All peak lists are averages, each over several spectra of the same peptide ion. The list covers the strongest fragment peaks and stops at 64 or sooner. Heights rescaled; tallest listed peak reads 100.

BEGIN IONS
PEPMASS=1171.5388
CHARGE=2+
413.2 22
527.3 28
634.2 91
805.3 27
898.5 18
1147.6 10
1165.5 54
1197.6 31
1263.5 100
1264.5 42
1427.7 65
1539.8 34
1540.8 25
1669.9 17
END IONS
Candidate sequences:
* SQESLEELYVMNDGISEEAAK: possible, 60%
* other: possible, 40%
Fragment assignments:
m/z 527.3: b5-H2O
m/z 634.2: y6
m/z 898.5: b8-H2O
m/z 1147.6: y11-NH3
m/z 1263.5: y12
m/z 1264.5: y12 iso1
m/z 1539.8: y14
m/z 1540.8: y14 iso1

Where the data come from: The sample under study is from Zea mays. Fragmentation: HCD. Fragment m/z values are accurate only to about 0.5.